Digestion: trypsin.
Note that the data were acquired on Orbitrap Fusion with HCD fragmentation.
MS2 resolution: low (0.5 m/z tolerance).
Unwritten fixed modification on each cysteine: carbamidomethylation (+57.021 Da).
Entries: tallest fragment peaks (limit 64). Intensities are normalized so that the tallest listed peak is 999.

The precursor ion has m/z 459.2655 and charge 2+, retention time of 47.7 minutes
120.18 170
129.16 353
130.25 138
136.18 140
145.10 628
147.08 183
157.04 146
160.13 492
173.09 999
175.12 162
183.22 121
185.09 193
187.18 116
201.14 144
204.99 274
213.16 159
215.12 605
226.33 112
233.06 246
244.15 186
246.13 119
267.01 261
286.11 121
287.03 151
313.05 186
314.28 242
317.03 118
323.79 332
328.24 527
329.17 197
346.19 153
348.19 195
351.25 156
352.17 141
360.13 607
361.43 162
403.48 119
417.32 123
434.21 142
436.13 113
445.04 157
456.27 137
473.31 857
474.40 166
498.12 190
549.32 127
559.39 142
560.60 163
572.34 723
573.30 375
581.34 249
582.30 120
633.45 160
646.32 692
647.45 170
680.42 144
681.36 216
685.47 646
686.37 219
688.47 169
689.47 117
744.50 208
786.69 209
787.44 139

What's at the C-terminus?
R (arginine).

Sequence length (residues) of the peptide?
9 residues in total.

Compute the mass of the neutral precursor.
Neutral mass = 2 × (m/z − 1.00728) = 916.516 Da.

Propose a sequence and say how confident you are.
1) MTLVLGGAR, confident, 99%

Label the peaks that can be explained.
175.12 is y1 | 246.13 is y2 | 360.13 is y4 | 473.31 is y5 | 572.34 is y6 | 685.47 is y7 | 233.06 is b2 | 346.19 is b3 | 286.11 is y3-NH3 | 456.27 is y5-NH3 | 215.12 is b2-H2O | 328.24 is b3-H2O | 474.40 is y5 13C | 686.37 is y7 13C

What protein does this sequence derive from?
Bifunctional adenosylcobalamin biosynthesis protein (cobP, A0A2N9AV66), residues 10 to 18 (shared; other genes: 2).

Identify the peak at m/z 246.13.
Peak m/z 246.13 -> y2: the last 2 residues (AR), charge 1+.